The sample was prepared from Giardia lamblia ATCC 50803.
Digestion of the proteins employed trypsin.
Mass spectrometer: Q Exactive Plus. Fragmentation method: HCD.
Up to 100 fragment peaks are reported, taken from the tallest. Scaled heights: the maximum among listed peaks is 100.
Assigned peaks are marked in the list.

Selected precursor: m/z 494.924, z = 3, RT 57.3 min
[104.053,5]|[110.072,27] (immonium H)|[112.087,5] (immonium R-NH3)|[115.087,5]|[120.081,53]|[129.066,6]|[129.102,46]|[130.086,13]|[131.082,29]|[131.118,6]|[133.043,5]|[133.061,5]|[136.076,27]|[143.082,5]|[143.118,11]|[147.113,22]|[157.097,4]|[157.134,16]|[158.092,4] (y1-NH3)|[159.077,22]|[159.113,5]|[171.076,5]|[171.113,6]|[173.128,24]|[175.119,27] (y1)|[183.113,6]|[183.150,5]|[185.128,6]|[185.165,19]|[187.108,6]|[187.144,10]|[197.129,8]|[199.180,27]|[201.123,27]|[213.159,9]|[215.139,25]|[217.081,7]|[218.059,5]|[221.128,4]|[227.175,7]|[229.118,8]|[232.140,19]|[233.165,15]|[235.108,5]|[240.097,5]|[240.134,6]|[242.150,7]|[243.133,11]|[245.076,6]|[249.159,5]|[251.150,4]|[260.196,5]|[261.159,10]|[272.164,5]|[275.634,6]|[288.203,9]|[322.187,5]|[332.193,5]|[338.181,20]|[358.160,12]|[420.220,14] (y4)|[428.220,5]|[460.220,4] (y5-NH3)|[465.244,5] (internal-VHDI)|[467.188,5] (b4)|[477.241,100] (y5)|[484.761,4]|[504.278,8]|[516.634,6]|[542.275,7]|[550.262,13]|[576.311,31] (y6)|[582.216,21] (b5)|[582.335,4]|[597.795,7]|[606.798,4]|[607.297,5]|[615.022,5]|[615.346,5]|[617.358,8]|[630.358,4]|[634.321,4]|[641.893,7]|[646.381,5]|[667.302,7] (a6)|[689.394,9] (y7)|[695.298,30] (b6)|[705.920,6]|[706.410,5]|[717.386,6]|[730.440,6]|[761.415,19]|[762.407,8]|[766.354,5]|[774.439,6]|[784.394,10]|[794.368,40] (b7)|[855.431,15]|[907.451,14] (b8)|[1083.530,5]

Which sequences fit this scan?
N(deam)DVHDIVLVGGSTR - 98%

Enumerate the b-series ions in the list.
b4, b5, b6, b7 and b8.

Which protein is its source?
Cytosolic heat shock protein 70 (GL50803_0088765, A8BCR6, Giardia intestinalis), residues 333 to 346.

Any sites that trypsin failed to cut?
No missed cleavages.